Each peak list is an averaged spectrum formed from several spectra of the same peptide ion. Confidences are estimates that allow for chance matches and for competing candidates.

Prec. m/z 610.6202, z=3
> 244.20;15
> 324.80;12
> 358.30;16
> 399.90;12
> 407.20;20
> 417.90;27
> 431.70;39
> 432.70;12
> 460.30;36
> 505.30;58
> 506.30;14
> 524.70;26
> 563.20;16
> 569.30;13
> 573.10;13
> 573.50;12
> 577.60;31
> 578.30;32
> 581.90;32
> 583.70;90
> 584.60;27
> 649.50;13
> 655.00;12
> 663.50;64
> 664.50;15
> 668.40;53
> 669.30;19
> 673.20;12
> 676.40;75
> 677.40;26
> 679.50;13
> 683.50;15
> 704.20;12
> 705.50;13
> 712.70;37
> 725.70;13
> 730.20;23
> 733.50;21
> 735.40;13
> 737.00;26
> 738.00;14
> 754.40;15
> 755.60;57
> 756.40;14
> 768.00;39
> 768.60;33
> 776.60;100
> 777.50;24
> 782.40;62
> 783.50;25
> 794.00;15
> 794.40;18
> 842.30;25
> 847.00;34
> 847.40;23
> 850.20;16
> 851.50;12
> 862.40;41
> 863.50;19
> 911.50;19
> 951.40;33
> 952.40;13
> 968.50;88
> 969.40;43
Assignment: MM(+15.99)QRLWGENYFNPK
Estimated confidence: uncertain, 50%
Next best: M(+15.99)MQRLWGENYFNPK [uncertain, 45%]
Positional isomers that this scan does not fully resolve.
Protein match: Elongation factor 2 (eft201, O14460); Species: Schizosaccharomyces pombe
Interpreted peaks, taking the likeliest candidate: 244.20: y2; 358.30: y3; 407.20: b3; 431.70: b6 2+; 460.30: b7 2+; 505.30: y4; 506.30: y4 isotope; 524.70: b8 2+; 563.20: b4; 577.60: y9 2+; 581.90: b9 2+; 663.50: b10 2+; 668.40: y5; 669.30: y5 isotope; 676.40: b5; 677.40: b5 isotope; 712.70: y11 2+; 737.00: b11 2+; 776.60: y12 2+; 782.40: y6; 783.50: y6 isotope; 794.00: b12 2+; 850.20: y13 2+; 862.40: b6; 863.50: b6 isotope; 911.50: y7; 968.50: y8; 969.40: y8 isotope

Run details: Sample source (organism): Schizosaccharomyces pombe. Fragmentation by CID. MS2 resolution: low (0.5 m/z tolerance).